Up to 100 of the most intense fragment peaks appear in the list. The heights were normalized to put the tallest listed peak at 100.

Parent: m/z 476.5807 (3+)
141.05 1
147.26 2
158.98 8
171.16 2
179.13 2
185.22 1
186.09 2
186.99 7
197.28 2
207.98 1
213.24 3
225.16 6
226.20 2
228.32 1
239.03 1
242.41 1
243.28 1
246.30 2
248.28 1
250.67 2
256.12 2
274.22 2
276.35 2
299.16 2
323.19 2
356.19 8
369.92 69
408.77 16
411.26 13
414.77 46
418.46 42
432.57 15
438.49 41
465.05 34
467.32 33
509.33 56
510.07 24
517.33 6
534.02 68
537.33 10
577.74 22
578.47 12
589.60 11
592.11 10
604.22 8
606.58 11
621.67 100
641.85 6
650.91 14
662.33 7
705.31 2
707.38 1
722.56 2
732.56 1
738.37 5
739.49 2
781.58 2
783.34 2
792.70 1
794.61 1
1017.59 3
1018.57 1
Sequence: DASHPQFKEIQK (prob. 99%)
PTMs: none | Formula: C63H98N18O20 | Mass error: -0.1 ppm | Cleavages seen: 6 of 11
Explained peaks: y4 at 517.33, y5++ at 323.19, y8 at 1017.59, y8++ at 509.33, y10++ at 621.67, y10+++ at 414.77, y11+++ at 438.49, b2 at 186.99, b3 at 274.22, b4 at 411.26, y10-H2O+++ at 408.77, b3-H2O at 256.12, a2 at 158.98, y11-H2O+++ or y11-NH3+++ at 432.57, y9++ or b10++ at 577.74, y8 isotope at 1018.57

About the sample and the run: The runs appear to be MaxQuant result tables from an Orbitrap Elite acquisition labelled 'Sol', possibly a soluble fraction, numbered 2 to 6. The sample was digested using trypsin. Fragments were measured at unit resolution, so match them within 0.5 m/z.